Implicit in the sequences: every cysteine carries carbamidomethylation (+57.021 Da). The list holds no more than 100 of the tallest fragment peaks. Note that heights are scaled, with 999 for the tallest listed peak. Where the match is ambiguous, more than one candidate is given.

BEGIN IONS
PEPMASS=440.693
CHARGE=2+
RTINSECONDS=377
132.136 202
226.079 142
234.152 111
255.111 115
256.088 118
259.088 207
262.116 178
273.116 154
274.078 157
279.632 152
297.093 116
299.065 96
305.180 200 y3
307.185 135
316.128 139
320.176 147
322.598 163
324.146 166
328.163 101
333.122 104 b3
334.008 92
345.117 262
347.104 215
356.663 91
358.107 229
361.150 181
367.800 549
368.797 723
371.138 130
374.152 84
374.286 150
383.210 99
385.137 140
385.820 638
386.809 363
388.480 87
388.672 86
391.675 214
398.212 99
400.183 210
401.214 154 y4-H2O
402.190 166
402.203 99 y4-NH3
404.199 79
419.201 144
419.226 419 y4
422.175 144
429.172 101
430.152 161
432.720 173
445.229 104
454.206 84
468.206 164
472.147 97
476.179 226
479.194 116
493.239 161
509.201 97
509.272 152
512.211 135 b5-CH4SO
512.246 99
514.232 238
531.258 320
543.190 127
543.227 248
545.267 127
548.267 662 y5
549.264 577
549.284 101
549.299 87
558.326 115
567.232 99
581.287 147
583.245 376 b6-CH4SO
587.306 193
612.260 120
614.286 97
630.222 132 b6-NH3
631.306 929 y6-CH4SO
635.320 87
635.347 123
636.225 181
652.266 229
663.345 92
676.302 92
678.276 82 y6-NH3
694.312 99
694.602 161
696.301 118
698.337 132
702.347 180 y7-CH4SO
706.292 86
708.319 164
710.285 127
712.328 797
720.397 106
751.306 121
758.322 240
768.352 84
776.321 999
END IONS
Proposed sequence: NAM(+15.99)ENASK
How sure: 90%
Cleavages seen: 3 of 7; Protein: ATP synthase subunit gamma, mitochondrial (atp3, O74754); Position in protein: 258-265; Taxon: Schizosaccharomyces pombe

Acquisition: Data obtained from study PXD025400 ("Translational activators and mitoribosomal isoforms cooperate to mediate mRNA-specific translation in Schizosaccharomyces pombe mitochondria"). The sample was taken from Schizosaccharomyces pombe 927. Enzyme used for proteolysis: trypsin. Spectra from timsTOF Pro.